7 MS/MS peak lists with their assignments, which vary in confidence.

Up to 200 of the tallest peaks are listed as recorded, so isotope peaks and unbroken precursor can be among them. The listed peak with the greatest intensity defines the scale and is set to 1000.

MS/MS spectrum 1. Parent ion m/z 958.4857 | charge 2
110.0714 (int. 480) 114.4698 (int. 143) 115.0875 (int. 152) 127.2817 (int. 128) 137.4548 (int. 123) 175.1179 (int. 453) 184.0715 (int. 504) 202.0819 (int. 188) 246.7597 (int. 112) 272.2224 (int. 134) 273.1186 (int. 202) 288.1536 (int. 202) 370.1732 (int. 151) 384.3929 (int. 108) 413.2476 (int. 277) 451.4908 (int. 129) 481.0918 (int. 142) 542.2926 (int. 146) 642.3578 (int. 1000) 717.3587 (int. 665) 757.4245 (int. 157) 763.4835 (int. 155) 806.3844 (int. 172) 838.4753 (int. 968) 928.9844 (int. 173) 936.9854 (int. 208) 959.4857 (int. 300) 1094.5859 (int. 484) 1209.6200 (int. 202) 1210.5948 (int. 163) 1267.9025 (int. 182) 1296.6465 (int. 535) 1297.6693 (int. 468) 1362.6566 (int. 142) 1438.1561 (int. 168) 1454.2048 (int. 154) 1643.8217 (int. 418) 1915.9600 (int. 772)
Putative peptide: (carb)-SAAPLHSDQQPVPEQLR, probability 90%
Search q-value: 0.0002; Protein's organism: Homo sapiens; Measured neutral mass: 1914.957 Da
Fragment ions: y1 at 175.1179; y5 at 642.3578; y7 at 838.4753; y9 at 1094.5859; y10 at 1209.6200; y11 at 1296.6465; y12(2+) at 717.3587; y14 at 1643.8217; b2 at 202.0819; b3 at 273.1186; b4 at 370.1732; b2-H2O at 184.0715; b15-NH3(2+) at 806.3844; parent at 1915.9600; H immonium at 110.0714

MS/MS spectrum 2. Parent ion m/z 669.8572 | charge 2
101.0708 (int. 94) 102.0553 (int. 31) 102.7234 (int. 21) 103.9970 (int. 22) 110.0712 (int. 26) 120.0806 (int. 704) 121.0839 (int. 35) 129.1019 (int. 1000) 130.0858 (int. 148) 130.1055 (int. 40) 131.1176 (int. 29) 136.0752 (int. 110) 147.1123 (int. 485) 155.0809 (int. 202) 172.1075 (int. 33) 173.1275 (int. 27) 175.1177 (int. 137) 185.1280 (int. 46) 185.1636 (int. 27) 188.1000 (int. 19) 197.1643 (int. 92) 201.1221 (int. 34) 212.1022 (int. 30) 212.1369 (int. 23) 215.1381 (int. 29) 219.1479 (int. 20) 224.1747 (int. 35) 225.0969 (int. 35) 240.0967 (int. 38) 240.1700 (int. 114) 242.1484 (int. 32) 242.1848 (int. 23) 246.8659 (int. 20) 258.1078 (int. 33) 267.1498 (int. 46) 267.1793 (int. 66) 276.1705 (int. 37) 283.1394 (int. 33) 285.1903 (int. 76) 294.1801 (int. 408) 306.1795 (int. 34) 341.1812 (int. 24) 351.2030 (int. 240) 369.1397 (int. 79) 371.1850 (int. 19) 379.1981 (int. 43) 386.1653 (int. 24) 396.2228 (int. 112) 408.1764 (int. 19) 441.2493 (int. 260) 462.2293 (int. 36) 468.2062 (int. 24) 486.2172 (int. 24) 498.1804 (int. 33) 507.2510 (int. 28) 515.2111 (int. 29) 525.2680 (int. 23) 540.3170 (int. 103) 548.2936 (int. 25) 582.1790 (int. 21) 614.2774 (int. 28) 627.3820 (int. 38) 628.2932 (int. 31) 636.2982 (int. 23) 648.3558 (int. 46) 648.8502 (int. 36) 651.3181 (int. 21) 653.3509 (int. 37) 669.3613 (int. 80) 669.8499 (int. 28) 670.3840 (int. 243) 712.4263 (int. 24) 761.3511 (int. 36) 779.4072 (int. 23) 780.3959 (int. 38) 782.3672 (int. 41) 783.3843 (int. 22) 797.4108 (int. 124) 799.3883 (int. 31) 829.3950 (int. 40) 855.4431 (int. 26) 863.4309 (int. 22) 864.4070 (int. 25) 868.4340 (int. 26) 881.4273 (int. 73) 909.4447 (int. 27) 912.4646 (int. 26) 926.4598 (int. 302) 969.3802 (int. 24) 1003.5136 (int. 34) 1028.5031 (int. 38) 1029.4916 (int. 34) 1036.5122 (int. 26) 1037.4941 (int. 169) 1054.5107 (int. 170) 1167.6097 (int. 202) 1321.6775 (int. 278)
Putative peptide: (carb)-KLQEQEVFFK, probability 90%
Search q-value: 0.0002; Protein's organism: Homo sapiens; Measured neutral mass: 1337.700 Da
Fragment ions: y1 at 147.1123; y2 at 294.1801; y3 at 441.2493; y4 at 540.3170; y6 at 797.4108; y7 at 926.4598; y8 at 1054.5107; y9 at 1167.6097; b1 at 172.1075; b2 at 285.1903; b6 at 799.3883; y1-H2O at 129.1019; y1-NH3 at 130.0858; y2-H2O at 276.1705; y6-H2O at 779.4072; y6-NH3 at 780.3959; y7-NH3 at 909.4447; y8-H2O at 1036.5122; y8-NH3 at 1037.4941; b2-H2O at 267.1793; b3-NH3 at 396.2228; b4-NH3 at 525.2680; b6-NH3 at 782.3672; b7-NH3 at 881.4273; b8-NH3 at 1028.5031; parent(2+) at 669.8499; QE-H2O internal at 240.0967; LQ internal at 242.1484; QE internal at 258.1078; QEQ internal at 386.1653; EQEV internal at 486.2172; QEQE internal at 515.2111; Q immonium at 101.0708; E immonium at 102.0553; F immonium at 120.0806; F immonium 13C at 121.0839; y1-H2O 13C at 130.1055

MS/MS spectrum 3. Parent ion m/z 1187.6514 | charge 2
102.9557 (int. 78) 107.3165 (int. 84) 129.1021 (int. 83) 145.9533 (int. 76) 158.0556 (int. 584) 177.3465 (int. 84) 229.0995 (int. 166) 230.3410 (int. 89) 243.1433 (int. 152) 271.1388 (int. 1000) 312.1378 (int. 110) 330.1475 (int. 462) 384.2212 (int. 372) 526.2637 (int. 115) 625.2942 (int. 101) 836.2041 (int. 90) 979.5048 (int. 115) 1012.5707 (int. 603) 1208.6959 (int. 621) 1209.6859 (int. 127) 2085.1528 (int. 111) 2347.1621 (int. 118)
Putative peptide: (carb)-NILPMTPVWAPVPNLNADLKK, probability 40%
Measured neutral mass: 2373.288 Da
Fragment ions: y9 at 1012.5707; y11 at 1208.6959; b1 at 158.0556; b2 at 271.1388; b3 at 384.2212; y1-H2O at 129.1021; a2 at 243.1433; PM internal at 229.0995; PMT-H2O internal at 312.1378; PMT internal at 330.1475; PMTPV internal at 526.2637; PNLNAD internal at 625.2942

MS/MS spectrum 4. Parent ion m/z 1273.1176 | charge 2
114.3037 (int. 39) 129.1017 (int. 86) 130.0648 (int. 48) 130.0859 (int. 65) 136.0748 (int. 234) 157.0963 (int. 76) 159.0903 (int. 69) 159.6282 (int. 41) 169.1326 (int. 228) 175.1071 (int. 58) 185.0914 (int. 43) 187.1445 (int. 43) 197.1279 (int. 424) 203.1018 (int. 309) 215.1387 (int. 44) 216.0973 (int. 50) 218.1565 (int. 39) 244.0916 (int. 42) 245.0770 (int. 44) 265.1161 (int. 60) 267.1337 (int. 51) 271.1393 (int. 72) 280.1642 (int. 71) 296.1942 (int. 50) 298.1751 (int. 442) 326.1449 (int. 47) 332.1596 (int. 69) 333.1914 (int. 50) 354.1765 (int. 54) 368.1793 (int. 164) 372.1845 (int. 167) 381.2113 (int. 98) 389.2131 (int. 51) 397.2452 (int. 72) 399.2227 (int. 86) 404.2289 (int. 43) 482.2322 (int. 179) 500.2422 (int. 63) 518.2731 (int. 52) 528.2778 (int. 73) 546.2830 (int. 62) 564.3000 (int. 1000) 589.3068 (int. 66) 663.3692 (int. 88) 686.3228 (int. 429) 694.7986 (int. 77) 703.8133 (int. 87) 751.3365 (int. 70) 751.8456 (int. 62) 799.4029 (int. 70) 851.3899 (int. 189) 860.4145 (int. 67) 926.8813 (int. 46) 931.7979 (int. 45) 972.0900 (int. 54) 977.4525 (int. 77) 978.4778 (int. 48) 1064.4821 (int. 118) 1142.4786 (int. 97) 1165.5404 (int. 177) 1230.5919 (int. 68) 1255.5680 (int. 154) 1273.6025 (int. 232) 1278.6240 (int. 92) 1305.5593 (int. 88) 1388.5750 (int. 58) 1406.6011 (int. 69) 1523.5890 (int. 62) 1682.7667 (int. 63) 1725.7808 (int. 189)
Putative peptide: NEDEDSPNKLYTLVTYVPVTTF, probability 90%
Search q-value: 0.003; Protein's organism: Homo sapiens; Measured neutral mass: 2544.221 Da; Peptide ends: one end was not made by the enzyme
Fragment ions: y2 at 267.1337; y3 at 368.1793; y5 at 564.3000; y6 at 663.3692; b2 at 244.0916; b10 at 1142.4786; b11 at 1305.5593; b12 at 1406.6011; b12(2+) at 703.8133; b15(2+) at 860.4145; y5-H2O at 546.2830; b12-H2O at 1388.5750; b12-H2O(2+) at 694.7986; b13-H2O(2+) at 751.3365; b15-H2O(2+) at 851.3899; a2 at 216.0973; PVT-H2O internal at 280.1642; VPV internal at 296.1942; PVT internal at 298.1751; VPVT internal at 397.2452; PVTT internal at 399.2227; Y immonium at 136.0748

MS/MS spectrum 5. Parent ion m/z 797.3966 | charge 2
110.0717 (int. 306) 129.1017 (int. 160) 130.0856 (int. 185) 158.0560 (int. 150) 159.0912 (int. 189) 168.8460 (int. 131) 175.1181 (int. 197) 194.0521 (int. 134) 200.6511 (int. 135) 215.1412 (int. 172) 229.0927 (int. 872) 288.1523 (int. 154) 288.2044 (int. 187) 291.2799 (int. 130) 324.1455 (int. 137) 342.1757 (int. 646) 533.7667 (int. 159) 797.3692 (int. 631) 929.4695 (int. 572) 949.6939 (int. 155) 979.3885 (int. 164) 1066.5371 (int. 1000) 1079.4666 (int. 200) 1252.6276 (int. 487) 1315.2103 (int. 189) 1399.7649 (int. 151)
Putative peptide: (carb)-NALWHTGNTPGQVR, probability 40%
Measured neutral mass: 1592.779 Da
Fragment ions: y1 at 175.1181; y9 at 929.4695; y10 at 1066.5371; y10(2+) at 533.7667; y11 at 1252.6276; b1 at 158.0560; b2 at 229.0927; b3 at 342.1757; WH internal at 324.1455; H immonium at 110.0717; W immonium at 159.0912

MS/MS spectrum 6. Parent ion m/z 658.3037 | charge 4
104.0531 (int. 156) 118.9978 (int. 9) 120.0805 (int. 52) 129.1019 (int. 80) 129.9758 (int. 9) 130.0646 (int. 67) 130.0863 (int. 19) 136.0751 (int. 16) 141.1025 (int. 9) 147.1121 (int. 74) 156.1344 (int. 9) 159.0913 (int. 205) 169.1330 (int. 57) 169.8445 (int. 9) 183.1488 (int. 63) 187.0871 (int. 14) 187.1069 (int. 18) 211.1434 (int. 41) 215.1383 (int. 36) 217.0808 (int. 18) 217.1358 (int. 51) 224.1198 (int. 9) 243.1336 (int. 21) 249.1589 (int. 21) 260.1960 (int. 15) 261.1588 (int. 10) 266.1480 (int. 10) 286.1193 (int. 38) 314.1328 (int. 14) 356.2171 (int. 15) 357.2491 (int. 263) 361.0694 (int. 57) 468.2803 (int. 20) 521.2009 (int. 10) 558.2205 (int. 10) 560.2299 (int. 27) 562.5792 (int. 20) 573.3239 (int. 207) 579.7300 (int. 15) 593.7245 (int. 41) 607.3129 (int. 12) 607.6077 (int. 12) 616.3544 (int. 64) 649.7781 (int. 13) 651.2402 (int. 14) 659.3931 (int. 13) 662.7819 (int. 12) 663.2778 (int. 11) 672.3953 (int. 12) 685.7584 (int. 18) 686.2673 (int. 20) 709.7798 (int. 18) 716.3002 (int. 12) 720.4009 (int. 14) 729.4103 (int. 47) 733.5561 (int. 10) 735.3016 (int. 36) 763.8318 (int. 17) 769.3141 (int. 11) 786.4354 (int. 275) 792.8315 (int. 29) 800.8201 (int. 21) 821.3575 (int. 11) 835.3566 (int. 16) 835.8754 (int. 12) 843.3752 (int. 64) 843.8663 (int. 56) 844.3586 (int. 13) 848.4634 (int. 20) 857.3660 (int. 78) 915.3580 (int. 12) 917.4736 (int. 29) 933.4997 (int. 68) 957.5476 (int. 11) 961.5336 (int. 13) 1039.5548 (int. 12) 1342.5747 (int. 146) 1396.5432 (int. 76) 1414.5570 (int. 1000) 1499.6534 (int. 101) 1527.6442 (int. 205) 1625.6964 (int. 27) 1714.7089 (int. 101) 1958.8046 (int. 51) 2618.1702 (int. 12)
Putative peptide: LMEQYGTPNNIDIWMGGVSEPLK + a calcium ion in place of two protons (+37.947 Da) (site open), probability 40%
Measured neutral mass: 2629.186 Da
Fragment ions: y1 at 147.1121; y2 at 260.1960; y3 at 357.2491; y5 at 573.3239; y6 at 672.3953; y7 at 729.4103; y8 at 786.4354; y9 at 917.4736; b12 at 1414.5570; b13 at 1527.6442; b17 at 1958.8046; y1-H2O at 129.1019; y1-NH3 at 130.0863; y4-H2O at 468.2803; b12-H2O at 1396.5432; a2 at 217.1358; a13 at 1499.6534; PL-CO internal at 183.1488; VS internal at 187.1069; PL internal at 211.1434; SE internal at 217.0808; SEP internal at 314.1328; M immonium at 104.0531; Y immonium at 136.0751; W immonium at 159.0913

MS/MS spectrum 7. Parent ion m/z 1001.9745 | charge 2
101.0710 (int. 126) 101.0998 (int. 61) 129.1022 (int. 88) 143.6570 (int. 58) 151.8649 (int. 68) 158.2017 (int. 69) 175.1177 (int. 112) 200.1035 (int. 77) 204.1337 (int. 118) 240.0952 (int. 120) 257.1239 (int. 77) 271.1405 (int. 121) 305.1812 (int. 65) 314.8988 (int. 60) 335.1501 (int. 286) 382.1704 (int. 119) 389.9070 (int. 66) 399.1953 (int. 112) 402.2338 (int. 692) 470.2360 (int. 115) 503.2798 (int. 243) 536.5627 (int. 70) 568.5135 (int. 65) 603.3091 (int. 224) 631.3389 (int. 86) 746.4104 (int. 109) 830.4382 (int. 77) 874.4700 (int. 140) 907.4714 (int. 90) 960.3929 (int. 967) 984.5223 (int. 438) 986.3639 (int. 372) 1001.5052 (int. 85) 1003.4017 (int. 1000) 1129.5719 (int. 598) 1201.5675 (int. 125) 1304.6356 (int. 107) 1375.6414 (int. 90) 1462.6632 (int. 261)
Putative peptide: AAQQAASSSGQGQ(deam)QAQTPTGK, probability 55%; AAQQAASSSGQ(deam)GQQAQTPTGK, probability 35%
The site of the modification is ambiguous.
Protein's organism: Homo sapiens; Measured neutral mass: 2001.934 Da
Fragment ions (top candidate): y2 at 204.1337; y3 at 305.1812; y4 at 402.2338; y5 at 503.2798; y6 at 631.3389; y8 at 830.4382; y12 at 1201.5675; y14 at 1375.6414; y15 at 1462.6632; b3 at 271.1405; b4 at 399.1953; b5 at 470.2360; y1-H2O at 129.1022; b4-NH3 at 382.1704; Q immonium at 101.0710

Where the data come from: The sample originates from Homo sapiens. Peptides were generated by digestion with trypsin. The spectra were recorded on Q Exactive. Where isotope peaks gave a fragment's charge, it was converted to its singly charged m/z.